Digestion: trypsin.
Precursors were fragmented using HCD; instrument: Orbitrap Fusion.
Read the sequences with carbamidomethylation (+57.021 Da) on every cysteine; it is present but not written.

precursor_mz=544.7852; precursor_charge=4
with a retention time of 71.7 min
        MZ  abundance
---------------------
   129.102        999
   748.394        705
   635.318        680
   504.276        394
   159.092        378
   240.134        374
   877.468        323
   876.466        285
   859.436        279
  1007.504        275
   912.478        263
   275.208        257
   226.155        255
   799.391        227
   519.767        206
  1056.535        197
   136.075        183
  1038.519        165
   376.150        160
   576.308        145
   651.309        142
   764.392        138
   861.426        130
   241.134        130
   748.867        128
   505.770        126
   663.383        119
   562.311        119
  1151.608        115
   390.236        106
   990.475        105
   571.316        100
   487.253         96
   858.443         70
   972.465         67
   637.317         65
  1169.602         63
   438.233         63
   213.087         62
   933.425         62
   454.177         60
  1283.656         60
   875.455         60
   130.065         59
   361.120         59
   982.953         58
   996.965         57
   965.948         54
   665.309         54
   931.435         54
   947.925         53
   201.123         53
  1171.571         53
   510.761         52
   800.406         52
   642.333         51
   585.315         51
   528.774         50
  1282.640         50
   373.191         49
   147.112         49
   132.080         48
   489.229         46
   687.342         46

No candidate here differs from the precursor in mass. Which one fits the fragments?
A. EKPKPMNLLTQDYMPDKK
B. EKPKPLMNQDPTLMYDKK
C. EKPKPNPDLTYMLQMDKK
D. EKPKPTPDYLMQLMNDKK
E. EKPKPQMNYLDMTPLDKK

Option D. Matched b and y ions per candidate: 3 for A, 3 for B, 8 for C, 14 for D and 3 for E.

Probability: 0.99
Fragment ions:
* 129.10 = y1-H2O
* 136.08 = immonium Y
* 147.11 = y1
* 213.09 = internal-PD
* 226.16 = internal-KP
* 240.13 = b2-H2O
* 275.21 = y2
* 361.12 = internal-MND
* 373.19 = internal-LMQ
* 376.15 = internal-PDY
* 390.24 = y3
* 438.23 = b8-H2O++
* 487.25 = y4-NH3
* 504.28 = y4
* 519.77 = b9-H2O++
* 528.77 = b9++
* 576.31 = b10-H2O++
* 585.32 = b10++
* 635.32 = y5
* 642.33 = y10++
* 663.38 = b6-H2O
* 748.39 = y6
* 858.44 = y7-H2O
* 859.44 = y7-NH3
* 875.46 = b8-H2O
* 876.47 = y7
* 990.48 = y8-NH3
* 1007.50 = y8
* 1038.52 = b9-H2O
* 1056.54 = b9
* 1151.61 = b10-H2O
* 1169.60 = b10
* 1282.64 = b11-H2O
* 1283.66 = y10